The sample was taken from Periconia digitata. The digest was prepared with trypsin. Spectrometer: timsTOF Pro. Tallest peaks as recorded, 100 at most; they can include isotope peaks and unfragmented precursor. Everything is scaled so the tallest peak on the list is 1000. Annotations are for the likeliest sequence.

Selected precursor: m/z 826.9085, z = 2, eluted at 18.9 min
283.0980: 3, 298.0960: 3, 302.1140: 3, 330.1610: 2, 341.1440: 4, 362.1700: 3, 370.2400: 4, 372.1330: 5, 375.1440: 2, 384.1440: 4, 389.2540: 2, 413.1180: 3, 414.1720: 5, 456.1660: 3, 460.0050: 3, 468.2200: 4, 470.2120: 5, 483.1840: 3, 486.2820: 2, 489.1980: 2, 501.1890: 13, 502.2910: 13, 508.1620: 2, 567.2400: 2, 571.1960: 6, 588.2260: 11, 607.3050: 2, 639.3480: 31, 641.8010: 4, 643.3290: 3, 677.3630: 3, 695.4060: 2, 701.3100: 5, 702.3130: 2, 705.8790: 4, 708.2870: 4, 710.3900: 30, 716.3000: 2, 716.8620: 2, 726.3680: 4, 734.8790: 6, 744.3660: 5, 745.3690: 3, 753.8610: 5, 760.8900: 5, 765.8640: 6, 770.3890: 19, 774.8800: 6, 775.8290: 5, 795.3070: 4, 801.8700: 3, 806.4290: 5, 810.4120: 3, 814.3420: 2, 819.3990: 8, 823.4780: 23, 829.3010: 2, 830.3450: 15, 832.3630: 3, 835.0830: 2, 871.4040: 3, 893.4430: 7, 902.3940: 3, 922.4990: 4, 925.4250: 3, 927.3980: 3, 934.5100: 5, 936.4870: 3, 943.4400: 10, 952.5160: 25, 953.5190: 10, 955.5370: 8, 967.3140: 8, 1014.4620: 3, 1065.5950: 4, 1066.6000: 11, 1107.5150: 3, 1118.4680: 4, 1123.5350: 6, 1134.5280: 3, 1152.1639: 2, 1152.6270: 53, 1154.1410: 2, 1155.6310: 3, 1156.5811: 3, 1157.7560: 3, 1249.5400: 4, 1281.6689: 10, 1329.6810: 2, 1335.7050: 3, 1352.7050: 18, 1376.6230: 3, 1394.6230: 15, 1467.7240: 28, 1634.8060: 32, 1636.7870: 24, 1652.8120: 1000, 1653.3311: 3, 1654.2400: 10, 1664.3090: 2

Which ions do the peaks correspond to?
ion	m/z
y(4)	502.2910
y(5) +H	639.3480
y(6) +A	710.3900
y(7) +L	823.4780
y(8) +E	952.5160
y(9) +L	1065.5950
y(10) +S	1152.6270
y(11) +E	1281.6689
y(12) +A	1352.7050
y(13) +D	1467.7240
b(5)	501.1890
b(6) +S	588.2260
b(7) +L	701.3100
b(8) +E	830.3450
b(9) +L	943.4400
b(10) +A	1014.4620
b(14)^2	753.8610
y(3)-H2O	370.2400
y(7)-NH3	806.4290
y(8)-H2O	934.5100
y(12)-NH3	1335.7050
y(14)-H2O^2	760.8900
b(3)-H2O	283.0980
b(5)-H2O	483.1840
b(6)-NH3	571.1960
b(9)-H2O	925.4250
b(13)-NH3	1376.6230
precursor	1652.8120
int. ESL	330.1610
b(7)+i	702.3130
y(8)+i	953.5190

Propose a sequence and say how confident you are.
NADAESLELAHNQLK
Probability correct: 99%

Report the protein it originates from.
Complex I intermediate-associated protein 84 (PDIGIT_LOCUS8093, A0A9W4UEM1), residues 618 to 632.